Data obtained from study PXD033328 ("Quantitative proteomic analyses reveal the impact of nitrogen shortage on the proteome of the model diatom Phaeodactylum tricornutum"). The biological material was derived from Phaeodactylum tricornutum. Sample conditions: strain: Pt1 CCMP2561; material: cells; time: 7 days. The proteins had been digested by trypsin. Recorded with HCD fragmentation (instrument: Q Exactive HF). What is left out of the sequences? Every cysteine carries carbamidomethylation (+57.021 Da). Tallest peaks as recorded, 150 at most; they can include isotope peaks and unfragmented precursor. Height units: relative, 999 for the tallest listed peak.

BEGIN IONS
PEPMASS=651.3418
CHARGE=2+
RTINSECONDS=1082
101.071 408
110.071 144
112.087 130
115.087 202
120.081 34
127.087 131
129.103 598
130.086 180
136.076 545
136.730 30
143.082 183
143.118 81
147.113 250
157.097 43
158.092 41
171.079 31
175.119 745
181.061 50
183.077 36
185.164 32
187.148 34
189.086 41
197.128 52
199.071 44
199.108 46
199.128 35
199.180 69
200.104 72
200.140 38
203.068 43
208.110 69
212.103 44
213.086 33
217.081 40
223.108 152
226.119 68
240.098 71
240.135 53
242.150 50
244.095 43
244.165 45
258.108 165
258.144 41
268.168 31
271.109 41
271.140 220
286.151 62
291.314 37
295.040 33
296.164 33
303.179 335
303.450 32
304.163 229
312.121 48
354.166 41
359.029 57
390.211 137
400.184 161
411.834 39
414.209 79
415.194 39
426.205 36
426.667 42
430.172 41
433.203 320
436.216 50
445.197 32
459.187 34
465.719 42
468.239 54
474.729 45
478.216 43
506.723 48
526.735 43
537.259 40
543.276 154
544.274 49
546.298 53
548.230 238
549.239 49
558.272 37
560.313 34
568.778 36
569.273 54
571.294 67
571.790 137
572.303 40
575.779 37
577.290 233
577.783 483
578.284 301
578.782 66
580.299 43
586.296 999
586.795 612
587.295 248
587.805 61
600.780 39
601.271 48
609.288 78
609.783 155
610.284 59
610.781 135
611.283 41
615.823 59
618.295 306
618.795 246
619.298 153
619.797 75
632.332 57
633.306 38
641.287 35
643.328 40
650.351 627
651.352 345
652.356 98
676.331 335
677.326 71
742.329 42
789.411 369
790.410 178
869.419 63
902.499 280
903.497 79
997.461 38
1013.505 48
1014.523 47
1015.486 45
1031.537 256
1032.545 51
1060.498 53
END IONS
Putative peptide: AAQELLKDEER
Reliability: 99%
Modifications: none; Calculated monoisotopic mass: 1300.6623 Da; Share of listed intensity explained: 30%; Protein match: Uncharacterized protein (PHATRDRAFT_43658, B7FT11); Protein positions: 296-306; Order not fixed by the main ion series: none
Explained peaks: Imm-Q at 101.071; Imm-R-NH3 at 112.087; a2 at 115.087; b2 at 143.082; y1-NH3 at 158.092; y1 at 175.119; b3 at 271.140; y2-H2O at 286.151; y2 at 304.163; b4 at 400.184; y3-H2O at 415.194; y3 at 433.203; y4 at 548.230; y9-H2O++ at 571.294; y9-NH3++ at 571.790; y9++ at 580.299; y10++ at 615.823; y5 at 676.331; y6 at 789.411; y6 isotope at 790.410; y7 at 902.499; y7 isotope at 903.497; y8-NH3 at 1014.523; y8 at 1031.537; y8 isotope at 1032.545